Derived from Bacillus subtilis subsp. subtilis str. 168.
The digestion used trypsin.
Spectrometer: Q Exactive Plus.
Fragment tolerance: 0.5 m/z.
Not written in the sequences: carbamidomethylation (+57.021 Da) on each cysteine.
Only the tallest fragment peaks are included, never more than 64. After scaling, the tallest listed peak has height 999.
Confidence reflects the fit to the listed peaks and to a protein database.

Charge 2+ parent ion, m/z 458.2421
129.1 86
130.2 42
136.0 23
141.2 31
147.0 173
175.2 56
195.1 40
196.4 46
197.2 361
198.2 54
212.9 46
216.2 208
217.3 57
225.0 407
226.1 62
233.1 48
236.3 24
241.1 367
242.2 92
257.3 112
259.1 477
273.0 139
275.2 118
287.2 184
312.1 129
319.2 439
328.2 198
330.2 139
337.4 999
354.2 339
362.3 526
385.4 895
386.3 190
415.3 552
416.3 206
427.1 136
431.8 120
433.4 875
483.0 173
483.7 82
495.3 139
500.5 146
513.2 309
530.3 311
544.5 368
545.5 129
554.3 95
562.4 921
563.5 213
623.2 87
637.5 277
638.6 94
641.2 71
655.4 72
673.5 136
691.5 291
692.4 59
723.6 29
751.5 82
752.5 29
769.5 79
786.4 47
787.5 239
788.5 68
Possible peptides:
#1 (-17.03)-QLEEASKK (99%)
Elemental formula: C39H66N10O15
Monoisotopic mass: 914.4709 Da
Precursor mass error: -1.4 ppm
Cleavages seen: 6 of 7
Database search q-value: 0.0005
Protein: Cell cycle protein GpsB (gpsB, P0CI74)
Residues: 61-68
Species: Bacillus subtilis
Neutral mass: 914.470 Da
Residues whose order the peaks leave open: Q1-L2
Fragment annotation:
  129.1 y1-H2O
  147.0 y1
  197.2 a2
  225.0 b2
  257.3 y2-H2O
  275.2 y2
  354.2 b3
  362.3 y3
  385.4 b7++
  433.4 y4
  554.3 b5
  562.4 y5
  563.5 y5 M+1
  623.2 b6-H2O
  641.2 b6
  673.5 y6-H2O
  691.5 y6
  692.4 y6 M+1
  751.5 b7-H2O
  769.5 b7
  786.4 y7-H2O
  787.5 y7-NH3
  788.5 y7-NH3 M+1